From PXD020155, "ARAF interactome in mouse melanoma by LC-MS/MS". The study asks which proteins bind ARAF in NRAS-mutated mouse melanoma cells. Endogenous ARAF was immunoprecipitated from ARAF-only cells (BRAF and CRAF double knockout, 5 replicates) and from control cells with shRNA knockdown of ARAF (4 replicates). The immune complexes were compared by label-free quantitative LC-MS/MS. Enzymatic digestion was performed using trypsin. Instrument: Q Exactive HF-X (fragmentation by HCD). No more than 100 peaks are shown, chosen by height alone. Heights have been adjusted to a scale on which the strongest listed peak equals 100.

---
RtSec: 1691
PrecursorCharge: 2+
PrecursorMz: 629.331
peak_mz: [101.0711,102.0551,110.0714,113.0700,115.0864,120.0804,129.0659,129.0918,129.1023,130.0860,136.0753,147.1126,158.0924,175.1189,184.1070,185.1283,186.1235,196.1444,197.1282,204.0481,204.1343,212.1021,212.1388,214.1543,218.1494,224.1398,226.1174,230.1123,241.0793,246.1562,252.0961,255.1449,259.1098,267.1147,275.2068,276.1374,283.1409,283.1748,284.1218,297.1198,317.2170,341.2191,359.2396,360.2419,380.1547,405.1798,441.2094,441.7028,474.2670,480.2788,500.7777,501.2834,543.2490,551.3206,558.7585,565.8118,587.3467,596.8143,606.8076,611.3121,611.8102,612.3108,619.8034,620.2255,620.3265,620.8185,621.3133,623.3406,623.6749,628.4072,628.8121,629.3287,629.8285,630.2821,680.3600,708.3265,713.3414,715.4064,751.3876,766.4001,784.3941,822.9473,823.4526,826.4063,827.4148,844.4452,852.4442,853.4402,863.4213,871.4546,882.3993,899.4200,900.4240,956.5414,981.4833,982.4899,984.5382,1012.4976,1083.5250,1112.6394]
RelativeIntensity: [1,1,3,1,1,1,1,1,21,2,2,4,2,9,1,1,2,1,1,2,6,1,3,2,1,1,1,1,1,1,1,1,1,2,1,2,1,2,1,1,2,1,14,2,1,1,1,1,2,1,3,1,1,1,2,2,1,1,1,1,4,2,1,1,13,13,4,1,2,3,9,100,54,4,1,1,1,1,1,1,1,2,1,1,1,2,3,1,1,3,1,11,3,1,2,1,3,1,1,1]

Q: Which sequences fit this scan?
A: QEREQIDLAR (very strong)

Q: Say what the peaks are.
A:
a1	101.0711
immonium E	102.0551
y1-NH3	158.0924
y1	175.1189
a2	230.1123
b2-NH3	241.0793
y2	246.1562
y3	359.2396
y3 13C	360.2419
b7-H2O²⁺	441.2094
b7-NH3²⁺	441.7028
y4	474.2670
y8²⁺	500.7777
y8²⁺ 13C	501.2834
b4	543.2490
y5	587.3467
parent-H2O²⁺	620.3265
parent-NH3²⁺	620.8185
parent²⁺	629.3287
parent²⁺ 13C	629.8285
y6	715.4064
b6	784.3941
y7	844.4452
b7-NH3	882.3993
b7	899.4200
b7 13C	900.4240
b8	1012.4976
b9	1083.5250
Probable co-eluting peptide: M[Oxidation]KETAEAYLGK, 2+, precursor 628.81. Ions: y1 147.1126, y2 204.1343, b2 276.1374, y3 317.2170, b3 405.1798, y4 480.2788, y6 680.3600, y8 852.4442, y9 981.4833